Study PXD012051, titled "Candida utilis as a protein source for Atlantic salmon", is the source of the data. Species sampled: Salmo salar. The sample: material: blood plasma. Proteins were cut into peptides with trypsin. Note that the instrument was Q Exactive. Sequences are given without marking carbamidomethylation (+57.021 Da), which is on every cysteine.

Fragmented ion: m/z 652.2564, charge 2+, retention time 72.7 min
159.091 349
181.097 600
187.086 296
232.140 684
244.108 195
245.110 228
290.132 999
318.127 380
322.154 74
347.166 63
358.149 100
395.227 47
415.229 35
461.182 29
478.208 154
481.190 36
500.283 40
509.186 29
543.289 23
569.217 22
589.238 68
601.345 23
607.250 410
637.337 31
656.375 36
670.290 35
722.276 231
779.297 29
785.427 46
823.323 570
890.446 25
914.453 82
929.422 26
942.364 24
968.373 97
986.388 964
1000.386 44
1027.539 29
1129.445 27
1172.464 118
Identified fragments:
| m/z | ion |
|---|---|
| 290.13 | a2+ |
| 986.39 | y8+ |
| 232.14 | y2+ |
| 823.32 | y7+ |
| 607.25 | y5+ |
| 318.13 | b2+ |
| 159.09 | W immonium |
| 722.28 | y6+ |
| 478.21 | y4+ |
| 1172.46 | y9+ |
| 968.37 | y8-H2O+ |
| 589.24 | y5-H2O+ |
| 347.17 | y3+ |
| 481.19 | b3+ |
| 461.18 | y4-NH3+ |
| 509.19 | internal-YTDE |
ID: MWYTDEMDGR (0.99)
Mods: none
Calculated monoisotopic mass: 1302.5009 Da
Mass error: -2.0 ppm
Matched intensity: 71%
Protein: Multiple inositol polyphosphate phosphatase 1 (LOC106577007, A0A1S3N460)
Observed mass: 1302.498 Da
Order not fixed by the main ion series: G9-R10